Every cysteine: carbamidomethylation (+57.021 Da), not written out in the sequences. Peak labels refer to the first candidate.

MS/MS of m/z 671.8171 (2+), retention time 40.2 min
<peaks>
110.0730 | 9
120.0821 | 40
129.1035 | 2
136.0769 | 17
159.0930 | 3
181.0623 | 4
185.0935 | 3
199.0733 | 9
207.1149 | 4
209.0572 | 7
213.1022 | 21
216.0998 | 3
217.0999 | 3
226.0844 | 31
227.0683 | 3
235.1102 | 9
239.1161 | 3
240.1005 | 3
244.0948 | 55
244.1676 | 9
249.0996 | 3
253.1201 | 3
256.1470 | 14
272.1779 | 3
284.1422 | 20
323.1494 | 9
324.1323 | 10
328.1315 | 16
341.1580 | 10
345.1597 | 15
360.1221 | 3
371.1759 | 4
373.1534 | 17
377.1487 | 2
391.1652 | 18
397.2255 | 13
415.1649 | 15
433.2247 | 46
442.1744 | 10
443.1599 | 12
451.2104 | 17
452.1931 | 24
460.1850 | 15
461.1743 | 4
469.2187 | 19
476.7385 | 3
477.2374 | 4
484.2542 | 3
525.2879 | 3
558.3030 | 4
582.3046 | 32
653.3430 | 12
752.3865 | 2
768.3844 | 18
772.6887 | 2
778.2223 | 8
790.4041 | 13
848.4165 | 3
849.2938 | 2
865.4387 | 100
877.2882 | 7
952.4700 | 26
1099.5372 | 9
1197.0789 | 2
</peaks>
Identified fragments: 213.1022 [y2], 341.1580 [y3], 469.2187 [y4], 582.3046 [y5], 768.3844 [y6], 865.4387 [y7], 433.2247 [y7^2+], 952.4700 [y8], 476.7385 [y8^2+], 1099.5372 [y9], 244.0948 [b2], 391.1652 [b3], 323.1494 [y3-H2O], 324.1323 [y3-NH3], 451.2104 [y4-H2O], 452.1931 [y4-NH3], 848.4165 [y7-NH3], 226.0844 [b2-H2O], 227.0683 [b2-NH3], 373.1534 [b3-H2O], 460.1850 [b4-H2O], 461.1743 [b4-NH3], 216.0998 [a2], 185.0935 [internal-SP], 207.1149 [internal-FS-CO], 217.0999 [internal-FS-H2O], 235.1102 [internal-FS], 256.1470 [internal-PW-CO], 284.1422 [internal-PW], 371.1759 [internal-SPW], 397.2255 [internal-PWI], 525.2879 [internal-PWIQ], 653.3430 [internal-PWIQQ], 790.4041 [internal-PWIQQH], 110.0730 [imm. H], 120.0821 [imm. F], 159.0930 [imm. W], 477.2374 [y8^2+ isotope]
What it could be:
1. ENFSPWIQQHG (prob. 0.99)
Mods: none; Theoretical neutral mass: 1341.6102 Da; Precursor error: +7.0 ppm; Share of listed intensity explained: 79%; Bond coverage: 8 of 10; Protein's organism: Homo sapiens; Measured neutral mass: 1341.620 Da

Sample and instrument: The sample was prepared from Homo sapiens. Fragmentation = HCD.